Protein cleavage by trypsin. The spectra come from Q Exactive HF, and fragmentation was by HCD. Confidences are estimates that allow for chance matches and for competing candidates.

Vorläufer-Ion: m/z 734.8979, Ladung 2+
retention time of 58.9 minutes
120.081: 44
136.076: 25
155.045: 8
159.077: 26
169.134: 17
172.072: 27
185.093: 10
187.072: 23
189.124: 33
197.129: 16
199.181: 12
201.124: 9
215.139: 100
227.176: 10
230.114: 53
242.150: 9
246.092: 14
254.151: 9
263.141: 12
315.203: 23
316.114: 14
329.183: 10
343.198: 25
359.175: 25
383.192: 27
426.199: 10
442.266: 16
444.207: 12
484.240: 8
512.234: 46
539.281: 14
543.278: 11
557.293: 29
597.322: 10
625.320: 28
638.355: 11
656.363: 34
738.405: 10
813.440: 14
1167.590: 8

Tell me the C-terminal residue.
Glycine, written G.

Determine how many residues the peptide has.
15 residues.

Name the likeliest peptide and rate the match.
1. TGAIVDVPVGEELLG - secure, 99%

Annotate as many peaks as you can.
159.08 b2 | 189.12 y2 | 230.11 b3 | 242.15 int GAI | 254.15 int PVG | 315.20 a4 | 316.11 int GEE | 343.20 b4 | 383.19 int PVGE | 442.27 b5 | 512.23 int PVGEE | 539.28 b6-H2O | 557.29 b6 | 625.32 int PVGEEL | 638.36 b7-H2O | 656.36 b7 | 813.44 y8 | 1167.59 b12

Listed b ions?
b2, b3, b4, b5, b6, b7 and b12.

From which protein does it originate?
ATP synthase F(1) complex subunit alpha, mitochondrial (Atp5f1a, Q03265), residues 134 to 148.

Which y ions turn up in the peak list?
y2 and y8.